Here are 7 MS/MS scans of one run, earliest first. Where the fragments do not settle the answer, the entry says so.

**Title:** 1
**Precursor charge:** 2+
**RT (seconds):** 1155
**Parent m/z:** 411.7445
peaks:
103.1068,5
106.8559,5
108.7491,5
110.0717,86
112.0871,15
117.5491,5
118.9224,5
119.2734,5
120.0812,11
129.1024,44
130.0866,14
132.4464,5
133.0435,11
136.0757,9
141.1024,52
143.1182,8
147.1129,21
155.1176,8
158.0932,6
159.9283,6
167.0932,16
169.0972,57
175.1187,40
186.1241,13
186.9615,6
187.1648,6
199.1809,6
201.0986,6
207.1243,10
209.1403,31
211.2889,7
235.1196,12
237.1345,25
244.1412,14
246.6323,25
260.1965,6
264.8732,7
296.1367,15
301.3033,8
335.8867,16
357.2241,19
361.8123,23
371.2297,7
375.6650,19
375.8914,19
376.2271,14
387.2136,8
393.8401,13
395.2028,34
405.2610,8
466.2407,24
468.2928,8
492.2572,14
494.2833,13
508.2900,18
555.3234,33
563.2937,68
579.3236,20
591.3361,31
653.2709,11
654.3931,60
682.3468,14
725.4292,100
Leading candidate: PAVSHAIK [99%]
Chemical formula: C37H63N11O10
Error: -1.8 ppm
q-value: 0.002
Peak assignments:
- 110.0717: imm. H
- 129.1024: y1-18
- 130.0866: y1-17
- 141.1024: a2
- 147.1129: y1
- 169.0972: b2
- 246.6323: b5(2+)
- 260.1965: y2
- 296.1367: internal SHA
- 395.2028: internal AVSH
- 468.2928: y4
- 492.2572: b5
- 555.3234: y5
- 563.2937: b6
- 654.3931: y6
- 725.4292: y7

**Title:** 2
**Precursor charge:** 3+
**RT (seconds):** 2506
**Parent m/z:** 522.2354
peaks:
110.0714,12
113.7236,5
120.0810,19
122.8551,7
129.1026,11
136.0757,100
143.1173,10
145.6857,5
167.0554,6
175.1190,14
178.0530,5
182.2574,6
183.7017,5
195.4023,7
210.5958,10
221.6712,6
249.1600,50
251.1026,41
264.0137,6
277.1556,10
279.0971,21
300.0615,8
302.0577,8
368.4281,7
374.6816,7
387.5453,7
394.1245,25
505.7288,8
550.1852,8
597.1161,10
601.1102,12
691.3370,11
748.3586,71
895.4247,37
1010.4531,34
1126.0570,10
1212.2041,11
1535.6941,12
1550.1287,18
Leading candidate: YIDYDFGSDEK[Carbamidomethyl]R [30%]; or YIDYDFGSDE[Carbamidomethyl]KR [25%]; or YIDYDFGSD[Carbamidomethyl]EKR [20%]
These differ only in where the modification sits.
Peak assignments for the first candidate:
- 120.0810: imm. F
- 136.0757: imm. Y
- 175.1190: y1
- 249.1600: a2
- 251.1026: internal DY-28
- 277.1556: b2
- 279.0971: internal DY
- 374.6816: y6(2+)
- 394.1245: internal DYD
- 505.7288: y8(2+)
- 691.3370: y5
- 748.3586: y6
- 895.4247: y7
- 1010.4531: y8

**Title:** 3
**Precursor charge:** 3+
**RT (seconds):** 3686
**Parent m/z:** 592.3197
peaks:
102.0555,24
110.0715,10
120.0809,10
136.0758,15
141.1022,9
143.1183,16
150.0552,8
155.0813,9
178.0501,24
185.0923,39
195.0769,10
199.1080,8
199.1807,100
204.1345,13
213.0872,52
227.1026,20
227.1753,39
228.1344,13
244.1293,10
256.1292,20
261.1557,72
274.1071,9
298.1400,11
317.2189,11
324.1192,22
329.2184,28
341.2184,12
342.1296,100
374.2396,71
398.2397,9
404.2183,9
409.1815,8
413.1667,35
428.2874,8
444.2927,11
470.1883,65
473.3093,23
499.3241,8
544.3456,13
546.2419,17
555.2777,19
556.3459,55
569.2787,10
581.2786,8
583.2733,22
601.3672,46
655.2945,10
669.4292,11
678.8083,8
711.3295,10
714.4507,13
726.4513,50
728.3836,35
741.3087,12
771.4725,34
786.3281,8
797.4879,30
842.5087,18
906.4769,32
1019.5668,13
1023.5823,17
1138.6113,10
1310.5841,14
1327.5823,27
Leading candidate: DVH[Carbamidomethyl]HPLLGSGNFGVIR [25%]; or D[Carbamidomethyl]VHHPLLGSGNFGVIR [10%]
These differ only in where the modification sits.
Peak assignments for the first candidate:
- 110.0715: imm. H
- 120.0809: imm. F
- 409.1815: b3
- 444.2927: y4
- 546.2419: b4
- 906.4769: y9
- 1019.5668: y10

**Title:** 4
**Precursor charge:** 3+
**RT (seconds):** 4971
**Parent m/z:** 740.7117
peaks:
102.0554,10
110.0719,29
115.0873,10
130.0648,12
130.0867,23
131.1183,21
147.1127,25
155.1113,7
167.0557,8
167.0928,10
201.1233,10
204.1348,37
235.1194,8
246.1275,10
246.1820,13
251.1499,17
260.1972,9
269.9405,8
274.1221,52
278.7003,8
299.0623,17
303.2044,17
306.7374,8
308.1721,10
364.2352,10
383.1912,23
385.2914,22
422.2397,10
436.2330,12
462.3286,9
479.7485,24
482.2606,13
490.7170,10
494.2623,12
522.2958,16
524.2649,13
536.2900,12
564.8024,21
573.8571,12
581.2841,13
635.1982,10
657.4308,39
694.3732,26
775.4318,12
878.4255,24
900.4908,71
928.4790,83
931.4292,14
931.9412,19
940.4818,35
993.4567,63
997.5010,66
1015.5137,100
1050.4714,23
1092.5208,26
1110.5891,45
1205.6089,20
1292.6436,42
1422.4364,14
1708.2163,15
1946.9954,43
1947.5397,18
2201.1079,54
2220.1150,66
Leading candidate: LC[Carbamidomethyl]IH[Carbamidomethyl]LPHSLVDEC[Carbamidomethyl]TELVK [65%]
Peak assignments:
- 102.0554: imm. E
- 110.0719: imm. H
- 130.0867: y1-17
- 147.1127: y1
- 201.1233: internal SL
- 235.1194: internal PH
- 246.1275: a2
- 246.1820: y2
- 274.1221: b2
- 308.1721: internal IH[Carbamidomethyl]
- 564.8024: b9(2+)
- 581.2841: b4
- 694.3732: b5
- 878.4255: y7
- 900.4908: a7
- 928.4790: b7
- 931.4292: b15(2+)
- 993.4567: y8
- 997.5010: b8-18
- 1015.5137: b8
- 1092.5208: y9
- 1110.5891: b9-18
- 1205.6089: y10
- 1292.6436: y11
- 1946.9954: y16
- 2220.1150: precursor

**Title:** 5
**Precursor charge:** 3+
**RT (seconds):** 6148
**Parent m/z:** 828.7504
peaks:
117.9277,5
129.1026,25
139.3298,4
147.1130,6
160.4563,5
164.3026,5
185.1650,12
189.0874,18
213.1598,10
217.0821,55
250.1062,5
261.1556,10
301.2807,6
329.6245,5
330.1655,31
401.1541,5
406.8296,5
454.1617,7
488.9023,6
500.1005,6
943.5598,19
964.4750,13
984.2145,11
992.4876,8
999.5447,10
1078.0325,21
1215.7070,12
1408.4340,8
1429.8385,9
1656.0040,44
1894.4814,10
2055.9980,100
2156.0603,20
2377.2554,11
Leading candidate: SELVGASSYIDINNPTVQELANK + a sodium ion in place of a proton (+21.982 Da) (site open) [40%]
Peak assignments:
- 129.1026: y1-18
- 147.1130: y1
- 185.1650: internal LV-28
- 189.0874: a2
- 213.1598: internal LV
- 217.0821: b2
- 261.1556: y2
- 330.1655: b3
- 964.4750: y17(2+)
- 999.5447: y9
- 1078.0325: y20(2+)
- 2055.9980: y19

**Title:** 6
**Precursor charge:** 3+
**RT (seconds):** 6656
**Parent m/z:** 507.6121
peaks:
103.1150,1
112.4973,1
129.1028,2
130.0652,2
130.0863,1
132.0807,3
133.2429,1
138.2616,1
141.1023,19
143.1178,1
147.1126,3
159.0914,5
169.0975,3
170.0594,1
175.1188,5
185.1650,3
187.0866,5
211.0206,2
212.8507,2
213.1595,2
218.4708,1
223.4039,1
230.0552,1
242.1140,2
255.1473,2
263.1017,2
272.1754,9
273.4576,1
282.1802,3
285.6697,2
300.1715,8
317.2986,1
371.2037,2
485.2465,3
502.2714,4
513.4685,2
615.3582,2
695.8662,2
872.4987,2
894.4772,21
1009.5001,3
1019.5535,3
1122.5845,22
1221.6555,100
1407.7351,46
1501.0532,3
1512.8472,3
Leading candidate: LWVLDSGLINNVR + a sodium ion in place of a proton (+21.982 Da) (site open) [90%]
Peak assignments:
- 159.0914: imm. W
- 175.1188: y1
- 185.1650: internal VL-28
- 213.1595: internal VL
- 272.1754: a2
- 300.1715: b2
- 371.2037: y3-17
- 485.2465: y4-17
- 502.2714: y4
- 615.3582: y5
- 695.8662: y12-17(2+)
- 872.4987: y8
- 1009.5001: y9
- 1019.5535: b9
- 1122.5845: y10
- 1221.6555: y11
- 1407.7351: y12

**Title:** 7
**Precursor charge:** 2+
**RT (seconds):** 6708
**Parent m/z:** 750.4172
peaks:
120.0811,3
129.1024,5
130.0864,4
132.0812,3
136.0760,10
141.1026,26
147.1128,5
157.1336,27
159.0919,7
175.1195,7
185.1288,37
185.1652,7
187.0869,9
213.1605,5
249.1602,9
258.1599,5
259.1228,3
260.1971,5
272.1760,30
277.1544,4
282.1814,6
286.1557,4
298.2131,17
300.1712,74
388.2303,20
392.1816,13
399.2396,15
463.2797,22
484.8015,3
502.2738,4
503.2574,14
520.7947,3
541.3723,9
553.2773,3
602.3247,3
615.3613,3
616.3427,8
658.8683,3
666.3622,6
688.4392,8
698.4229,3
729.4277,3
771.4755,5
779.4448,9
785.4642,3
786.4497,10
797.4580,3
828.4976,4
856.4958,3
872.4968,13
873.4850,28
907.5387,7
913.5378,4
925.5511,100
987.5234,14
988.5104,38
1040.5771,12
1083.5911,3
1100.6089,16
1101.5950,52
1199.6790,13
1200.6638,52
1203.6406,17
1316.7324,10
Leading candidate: LWVLDSGLIN[Deamidated]NVR [98%]
Chemical formula: C68H110N18O20
Error: +3.6 ppm
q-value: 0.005
Peak assignments:
- 159.0919: imm. W
- 175.1195: y1
- 185.1652: internal VL-28
- 213.1605: internal VL
- 258.1599: internal WV-28
- 272.1760: a2
- 286.1557: internal WV
- 300.1712: b2
- 388.2303: y3
- 399.2396: b3
- 503.2574: y4
- 616.3427: y5
- 729.4277: y6
- 786.4497: y7
- 873.4850: y8
- 988.5104: y9
- 1083.5911: y10-18
- 1101.5950: y10
- 1200.6638: y11

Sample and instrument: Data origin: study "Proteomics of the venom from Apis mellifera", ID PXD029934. The biological source of the sample is Apis mellifera. Experimental condition: material: crude venom. The proteins underwent trypsin digestion. The instrument used was Q Exactive HF-X.